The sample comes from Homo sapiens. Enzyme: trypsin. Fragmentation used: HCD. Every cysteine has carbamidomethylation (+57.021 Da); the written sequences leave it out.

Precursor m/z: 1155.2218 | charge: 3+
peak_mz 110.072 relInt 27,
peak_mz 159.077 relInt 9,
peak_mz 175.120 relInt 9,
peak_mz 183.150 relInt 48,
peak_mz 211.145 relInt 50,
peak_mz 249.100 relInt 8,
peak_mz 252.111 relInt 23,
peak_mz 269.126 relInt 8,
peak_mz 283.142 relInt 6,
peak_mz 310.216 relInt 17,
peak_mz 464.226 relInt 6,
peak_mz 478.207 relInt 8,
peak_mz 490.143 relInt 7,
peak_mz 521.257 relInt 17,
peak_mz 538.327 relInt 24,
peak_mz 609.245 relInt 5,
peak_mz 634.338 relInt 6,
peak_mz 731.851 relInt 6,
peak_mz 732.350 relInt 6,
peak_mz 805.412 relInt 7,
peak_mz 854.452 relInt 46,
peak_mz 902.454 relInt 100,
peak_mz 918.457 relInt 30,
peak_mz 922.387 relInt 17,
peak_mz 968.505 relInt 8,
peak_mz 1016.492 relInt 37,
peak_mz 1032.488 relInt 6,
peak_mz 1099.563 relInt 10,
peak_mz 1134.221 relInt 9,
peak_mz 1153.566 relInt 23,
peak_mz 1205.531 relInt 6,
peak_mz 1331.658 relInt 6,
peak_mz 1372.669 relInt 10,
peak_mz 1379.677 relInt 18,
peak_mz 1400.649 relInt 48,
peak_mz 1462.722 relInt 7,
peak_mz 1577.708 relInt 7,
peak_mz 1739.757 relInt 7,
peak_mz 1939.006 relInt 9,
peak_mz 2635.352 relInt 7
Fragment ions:
mz,ion
110.07,H immonium
159.08,a2
175.12,y1
183.15,internal-PL-CO
211.15,internal-PL
252.11,internal-HN
269.13,internal-NPG
283.14,internal-PNA
310.22,internal-VPL
464.23,y4
478.21,internal-PEHN
521.26,y5
538.33,internal-PLVID
634.34,y6
805.41,y8
902.45,y9
922.39,b8
1016.49,y10
1032.49,y19 2+
1153.57,y11
1400.65,b13
1577.71,y15-CH4SO
Match: DADSTEFRPNAPVPLVIDM[+15.9949]PEHNPGNLGGTMR - 90%
Chemical formula: C147H231N43O50S2; Theoretical neutral mass: 3462.6296 Da; Precursor mass error: +4.0 ppm; Bond coverage: 10 of 31; Protein: CTP synthase 2 (CTPS2, Q9NRF8); Position in protein: 418-449